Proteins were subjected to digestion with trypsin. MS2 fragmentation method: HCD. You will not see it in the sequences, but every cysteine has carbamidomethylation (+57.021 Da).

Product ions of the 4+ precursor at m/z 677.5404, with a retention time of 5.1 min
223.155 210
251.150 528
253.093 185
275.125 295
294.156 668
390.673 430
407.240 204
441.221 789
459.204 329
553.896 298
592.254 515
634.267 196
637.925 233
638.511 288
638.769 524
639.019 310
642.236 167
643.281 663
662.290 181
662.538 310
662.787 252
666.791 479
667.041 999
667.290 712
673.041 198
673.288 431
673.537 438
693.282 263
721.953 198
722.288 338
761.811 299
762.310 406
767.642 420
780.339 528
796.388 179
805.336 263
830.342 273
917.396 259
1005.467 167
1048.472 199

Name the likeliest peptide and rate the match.
[+43.0058]-IHIHHDHDHHSDHEHHSDHER - very high

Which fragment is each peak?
[(441.22, "y3"), (294.16, "b2"), (643.28, "y5"), (251.15, "int HI"), (780.34, "y6"), (592.25, "y9²⁺"), (673.54, "parent-NH3⁴⁺ iso1"), (673.29, "parent-NH3⁴⁺"), (390.67, "y6²⁺"), (767.64, "y18³⁺"), (762.31, "y12²⁺ iso1"), (722.29, "y17³⁺ iso1"), (459.20, "y7²⁺"), (761.81, "y12²⁺"), (553.90, "y13³⁺"), (275.13, "int HH"), (830.34, "y13²⁺"), (693.28, "y11²⁺"), (805.34, "y19³⁺"), (917.40, "y7"), (637.93, "y15³⁺"), (223.16, "int HI-CO"), (407.24, "b3"), (1048.47, "b8"), (673.04, "parent-H2O⁴⁺"), (721.95, "y17³⁺"), (253.09, "int HD"), (796.39, "b6")]

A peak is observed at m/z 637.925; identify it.
The signal at m/z 637.925 is annotated y15³⁺: the last 15 residues (HDHHSDHEHHSDHER), charge 3+.

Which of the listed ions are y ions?
y3, y5, y6, y7, y9, y11, y12, y13, y15, y17, y18 and y19.